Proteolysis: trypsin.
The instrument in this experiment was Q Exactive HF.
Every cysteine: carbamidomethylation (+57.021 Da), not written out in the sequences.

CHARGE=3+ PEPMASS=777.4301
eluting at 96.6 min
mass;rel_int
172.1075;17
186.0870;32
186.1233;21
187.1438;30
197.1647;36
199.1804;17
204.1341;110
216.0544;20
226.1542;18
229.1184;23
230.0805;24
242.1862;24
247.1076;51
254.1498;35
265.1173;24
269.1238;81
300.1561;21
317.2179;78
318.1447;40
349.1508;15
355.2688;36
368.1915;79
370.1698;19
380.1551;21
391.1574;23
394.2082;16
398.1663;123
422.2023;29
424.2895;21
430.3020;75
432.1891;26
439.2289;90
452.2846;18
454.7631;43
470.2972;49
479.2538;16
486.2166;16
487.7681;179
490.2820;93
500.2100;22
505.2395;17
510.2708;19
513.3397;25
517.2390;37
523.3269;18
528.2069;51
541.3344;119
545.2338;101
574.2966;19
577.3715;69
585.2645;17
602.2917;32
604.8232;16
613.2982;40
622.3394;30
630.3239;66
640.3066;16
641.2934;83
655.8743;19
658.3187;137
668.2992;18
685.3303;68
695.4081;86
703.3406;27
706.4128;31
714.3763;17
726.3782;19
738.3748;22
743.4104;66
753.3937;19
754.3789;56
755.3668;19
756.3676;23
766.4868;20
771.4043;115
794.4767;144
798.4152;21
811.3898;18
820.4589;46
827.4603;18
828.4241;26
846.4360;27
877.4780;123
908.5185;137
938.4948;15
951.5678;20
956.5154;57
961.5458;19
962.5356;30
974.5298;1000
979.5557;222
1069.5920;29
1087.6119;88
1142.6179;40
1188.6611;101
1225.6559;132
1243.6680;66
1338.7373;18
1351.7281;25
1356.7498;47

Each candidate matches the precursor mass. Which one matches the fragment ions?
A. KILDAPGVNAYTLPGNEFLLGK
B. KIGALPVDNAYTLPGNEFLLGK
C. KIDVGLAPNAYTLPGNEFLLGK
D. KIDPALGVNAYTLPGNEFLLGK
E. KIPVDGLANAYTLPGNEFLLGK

Option A. Compare the matched b and y ions: 26 for A, 22 for B, 22 for C, 23 for D and 22 for E.

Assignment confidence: 99%
Fragment ions: internal NA = 186.0870; y_2-H2O = 186.1233; y_2 = 204.1341; internal LD = 229.1184; b_2 = 242.1862; internal YT-H2O = 247.1076; internal PGV = 254.1498; internal YT = 265.1173; internal PGN = 269.1238; internal LDA = 300.1561; y_3 = 317.2179; internal NAY = 349.1508; b_3 = 355.2688; internal PGVN = 368.1915; internal PGNE = 398.1663; y_4 = 430.3020; internal PGVNA = 439.2289; b_4-H2O = 452.2846; b_9++ = 454.7631; b_4 = 470.2972; y_9-NH3++ = 479.2538; y_9++ = 487.7681; b_10++ = 490.2820; a_5 = 513.3397; b_5-H2O = 523.3269; b_5 = 541.3344; internal PGNEF = 545.2338; y_5 = 577.3715; internal PGVNAY = 602.2917; b_12++ = 622.3394; internal PGNEFL = 658.3187; b_7 = 695.4081; y_6 = 706.4128; a_8 = 766.4868; b_8 = 794.4767; y_7 = 820.4589; y_8 = 877.4780; b_9 = 908.5185; a_10 = 951.5678; y_9-H2O = 956.5154; b_10-H2O = 961.5458; b_10-NH3 = 962.5356; y_9 = 974.5298; b_10 = 979.5557; y_10 = 1087.6119; b_11 = 1142.6179; y_11 = 1188.6611; b_12-H2O = 1225.6559; b_12 = 1243.6680; b_13-H2O = 1338.7373; y_12 = 1351.7281; b_13 = 1356.7498